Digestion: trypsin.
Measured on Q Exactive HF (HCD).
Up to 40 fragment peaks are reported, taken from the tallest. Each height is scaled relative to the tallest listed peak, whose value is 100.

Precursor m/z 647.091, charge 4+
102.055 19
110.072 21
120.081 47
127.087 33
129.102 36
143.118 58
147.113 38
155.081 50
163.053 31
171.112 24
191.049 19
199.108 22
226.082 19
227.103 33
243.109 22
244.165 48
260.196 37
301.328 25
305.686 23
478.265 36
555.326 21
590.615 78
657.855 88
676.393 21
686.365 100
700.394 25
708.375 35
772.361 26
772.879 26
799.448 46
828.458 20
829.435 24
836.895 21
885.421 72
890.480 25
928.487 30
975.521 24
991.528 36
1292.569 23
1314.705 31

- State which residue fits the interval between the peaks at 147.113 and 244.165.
  The gap comes to 97.052. The residue that fits is proline (P), residue mass 97.053.

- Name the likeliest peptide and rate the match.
  VLRDAMLENQTPELFQDVNKPK
Reliability: 0.99

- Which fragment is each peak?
  imm(E) at 102.055, imm(F) at 120.081, y1-H2O at 129.102, y1 at 147.113, int(TP-CO) at 171.112, int(TP) at 199.108, int(PE) at 227.103, int(NQ) at 243.109, y2 at 244.165, b5 at 555.326, y11(2+) at 657.855, b6 at 686.365, y6 at 700.394, y12(2+) at 708.375, b7 at 799.448, y7 at 828.458, y14(2+) at 829.435, b8 at 928.487, y8 at 975.521, y11 at 1314.705

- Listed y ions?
  y1, y2, y6, y7, y8, y11, y12 and y14.

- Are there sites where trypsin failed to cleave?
  Number missed: 1, directly after R3.

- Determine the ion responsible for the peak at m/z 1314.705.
  Peak at m/z 1314.705, assigned y11: the last 11 residues (PELFQDVNKPK), charge 1+.